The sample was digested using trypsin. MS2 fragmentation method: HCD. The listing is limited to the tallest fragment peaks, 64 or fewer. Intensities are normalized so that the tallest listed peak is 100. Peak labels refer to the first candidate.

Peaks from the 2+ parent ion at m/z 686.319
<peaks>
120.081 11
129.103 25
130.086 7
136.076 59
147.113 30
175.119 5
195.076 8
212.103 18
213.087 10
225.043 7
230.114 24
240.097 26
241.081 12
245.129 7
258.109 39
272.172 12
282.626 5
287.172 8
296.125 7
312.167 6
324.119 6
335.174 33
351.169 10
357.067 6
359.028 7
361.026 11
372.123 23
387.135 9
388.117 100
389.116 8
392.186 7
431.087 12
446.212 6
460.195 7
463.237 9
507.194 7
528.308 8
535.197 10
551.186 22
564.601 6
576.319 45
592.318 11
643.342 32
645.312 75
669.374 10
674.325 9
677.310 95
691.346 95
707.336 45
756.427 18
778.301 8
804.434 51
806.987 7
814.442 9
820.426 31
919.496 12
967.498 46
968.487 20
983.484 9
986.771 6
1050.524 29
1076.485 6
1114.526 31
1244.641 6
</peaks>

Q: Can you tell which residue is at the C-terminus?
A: Lysine [K].

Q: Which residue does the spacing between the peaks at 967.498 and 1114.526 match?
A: The gap is 147.028, which matches methionine (M) with oxidation, residue mass 147.035.

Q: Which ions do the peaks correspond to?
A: {"147.113": "y1+", "335.174": "y3+", "463.237": "y4+", "576.319": "y5+", "691.346": "y6+", "804.434": "y7+", "967.498": "y8+", "1114.526": "y9+", "258.109": "b2+", "129.103": "y1-H2O+", "130.086": "y1-NH3+", "446.212": "y4-NH3+", "674.325": "y6-NH3+", "1050.524": "y9-CH4SO+", "240.097": "b2-H2O+", "241.081": "b2-NH3+", "387.135": "b3-H2O+", "388.117": "b3-NH3+", "551.186": "b4-NH3+", "778.301": "b6-H2O+", "1076.485": "b9-H2O+", "230.114": "a2+", "677.310": "precursor-H2O++", "392.186": "internal YID", "136.076": "Y immonium"}

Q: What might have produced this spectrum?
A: QEM[Oxidation]YIDLQGMK [very strong]

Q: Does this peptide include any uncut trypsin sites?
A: The peptide contains none.

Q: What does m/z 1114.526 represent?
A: The m/z 1114.526 peak is y9+, meaning the last 9 residues (MYIDLQGMK), charge 1+.